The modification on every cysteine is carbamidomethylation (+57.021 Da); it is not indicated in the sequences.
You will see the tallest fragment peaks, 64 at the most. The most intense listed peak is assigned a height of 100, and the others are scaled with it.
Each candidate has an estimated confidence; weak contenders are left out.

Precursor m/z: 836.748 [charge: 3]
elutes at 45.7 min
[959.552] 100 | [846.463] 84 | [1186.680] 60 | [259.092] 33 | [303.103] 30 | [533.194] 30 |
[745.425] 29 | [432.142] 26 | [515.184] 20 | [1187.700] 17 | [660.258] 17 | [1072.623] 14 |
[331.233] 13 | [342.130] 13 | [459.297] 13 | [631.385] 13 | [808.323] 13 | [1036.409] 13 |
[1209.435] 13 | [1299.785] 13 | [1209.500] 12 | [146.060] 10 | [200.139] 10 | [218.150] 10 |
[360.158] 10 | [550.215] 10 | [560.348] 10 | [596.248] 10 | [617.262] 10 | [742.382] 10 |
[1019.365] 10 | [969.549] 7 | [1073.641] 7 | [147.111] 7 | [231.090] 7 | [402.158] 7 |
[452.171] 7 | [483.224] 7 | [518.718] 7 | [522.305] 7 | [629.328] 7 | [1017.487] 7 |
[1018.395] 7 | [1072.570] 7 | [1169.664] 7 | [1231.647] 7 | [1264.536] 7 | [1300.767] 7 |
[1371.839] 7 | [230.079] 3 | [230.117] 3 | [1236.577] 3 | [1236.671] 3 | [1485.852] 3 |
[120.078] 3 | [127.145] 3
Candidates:
  (ac)-MEETQFTDNALNIITNATQIAK: 0.99
Cleavages seen: 16 of 21 | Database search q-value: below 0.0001
Fragment assignments: {"y1": 147.111, "y2-H2O": 200.139, "y2": 218.150, "internal DN": 230.079, "internal EE": 259.092, "b2": 303.103, "y3": 331.233, "b3": 432.142, "y4": 459.297, "b4-H2O": 515.184, "b4": 533.194, "y5": 560.348, "y6": 631.385, "y7": 745.425, "b6": 808.323, "y8": 846.463, "y9": 959.552, "y10": 1072.623, "y11-NH3": 1169.664, "y11": 1186.680, "y12": 1299.785}

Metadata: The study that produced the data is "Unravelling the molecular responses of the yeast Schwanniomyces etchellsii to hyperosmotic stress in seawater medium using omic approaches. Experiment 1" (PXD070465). The sample: organism: Schwanniomyces etchellsii; strain: CECT 11406; material: yeast cells. Digestion of the proteins employed trypsin. These spectra were measured on TripleTOF 6600+.